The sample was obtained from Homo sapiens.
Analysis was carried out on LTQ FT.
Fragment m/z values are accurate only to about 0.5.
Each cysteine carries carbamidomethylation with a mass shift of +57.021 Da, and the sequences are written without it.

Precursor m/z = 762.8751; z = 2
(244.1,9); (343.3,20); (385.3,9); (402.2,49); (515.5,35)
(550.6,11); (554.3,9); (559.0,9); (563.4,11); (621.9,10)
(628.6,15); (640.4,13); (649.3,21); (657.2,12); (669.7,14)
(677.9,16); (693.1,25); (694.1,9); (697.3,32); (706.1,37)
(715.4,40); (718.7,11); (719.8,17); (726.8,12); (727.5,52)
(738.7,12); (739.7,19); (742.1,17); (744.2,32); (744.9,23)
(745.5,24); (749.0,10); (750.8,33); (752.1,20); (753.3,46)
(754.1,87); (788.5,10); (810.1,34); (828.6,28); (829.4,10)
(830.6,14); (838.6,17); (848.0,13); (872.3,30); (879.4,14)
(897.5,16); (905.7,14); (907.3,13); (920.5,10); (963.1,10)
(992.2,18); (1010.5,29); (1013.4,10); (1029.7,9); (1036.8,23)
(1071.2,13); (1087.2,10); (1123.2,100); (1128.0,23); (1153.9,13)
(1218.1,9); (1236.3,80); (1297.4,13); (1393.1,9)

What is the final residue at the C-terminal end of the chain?
R (arginine).

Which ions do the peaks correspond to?
y8 (897.5), y9 (1010.5), y11 (1236.3), b5 (515.5), y8-18 (879.4), b4-17 or y4-17 (385.3), y4 or b4 (402.2), y10 or b10 (1123.2), p-18^2 (754.1)

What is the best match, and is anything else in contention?
SSNLLP[Oxidation]T[Phospho]LNSGAVR, probability 0.85; alternatively SSNLLP[Oxidation]TLNS[Phospho]GAVR, probability 0.10
The peaks do not settle the modification site.

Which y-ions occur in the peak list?
y8, y9 and y11.